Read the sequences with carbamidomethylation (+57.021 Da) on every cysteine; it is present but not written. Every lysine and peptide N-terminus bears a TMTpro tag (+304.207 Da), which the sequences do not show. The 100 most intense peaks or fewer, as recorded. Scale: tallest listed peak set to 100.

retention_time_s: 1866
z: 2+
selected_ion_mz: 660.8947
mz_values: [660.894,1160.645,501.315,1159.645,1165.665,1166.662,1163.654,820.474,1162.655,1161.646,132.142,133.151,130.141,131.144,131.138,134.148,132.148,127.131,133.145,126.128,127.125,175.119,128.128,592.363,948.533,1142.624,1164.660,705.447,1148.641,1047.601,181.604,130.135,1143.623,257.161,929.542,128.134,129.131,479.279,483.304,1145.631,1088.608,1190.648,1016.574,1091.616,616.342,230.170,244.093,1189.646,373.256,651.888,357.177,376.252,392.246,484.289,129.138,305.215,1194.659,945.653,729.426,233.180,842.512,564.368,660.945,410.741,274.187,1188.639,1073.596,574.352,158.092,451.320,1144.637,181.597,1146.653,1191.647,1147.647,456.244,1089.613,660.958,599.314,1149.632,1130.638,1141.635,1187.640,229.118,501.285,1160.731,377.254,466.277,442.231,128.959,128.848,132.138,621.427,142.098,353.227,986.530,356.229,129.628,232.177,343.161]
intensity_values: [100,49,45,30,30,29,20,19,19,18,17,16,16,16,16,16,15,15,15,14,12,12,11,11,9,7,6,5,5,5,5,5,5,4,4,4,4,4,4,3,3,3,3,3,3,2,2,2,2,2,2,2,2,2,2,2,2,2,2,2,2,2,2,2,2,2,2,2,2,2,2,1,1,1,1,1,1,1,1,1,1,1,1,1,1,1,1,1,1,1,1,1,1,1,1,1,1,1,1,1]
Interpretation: SSILDQVVR
Assignment confidence: 0.99
Mods: only the fixed ones
Molecular formula: C51[13C]7H102N14[15N]2O18
Protein's organism: Mus musculus
Measured neutral mass: 1319.775 Da
Ion assignments:
126.128: reporter
127.125: reporter
127.131: reporter
128.128: reporter
128.134: reporter
129.131: reporter
129.138: reporter
130.135: reporter
130.141: reporter
131.138: reporter
131.144: reporter
132.138: reporter
132.142: reporter
132.148: reporter
133.145: reporter
133.151: reporter
134.148: reporter
158.092: y1-17
175.119: y1
257.161: y2-17
274.187: y2
305.215: intact tag
343.161: int(DQV)
356.229: y3-17
357.177: int(LDQ)
373.256: y3
392.246: b1
442.231: int(DQVV)
456.244: int(LDQV)
479.279: b2
483.304: y4-18
484.289: y4-17
501.315: y4
564.368: a3
574.352: b3-18
592.363: b3
599.314: y5-17
616.342: y5
651.888: p-18(2+)
660.894: p(2+)
705.447: b4
729.426: y6
820.474: b5
842.512: y7
929.542: y8
948.533: b6
1047.601: b7

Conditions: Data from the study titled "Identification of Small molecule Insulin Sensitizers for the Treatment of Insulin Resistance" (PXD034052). The specimen is from Mus musculus. Conditions of this sample: multiplex: pooled TMTpro-16plex channels of mixed experimental conditions. The digesting enzyme was trypsin. These are HCD spectra acquired on Orbitrap Eclipse.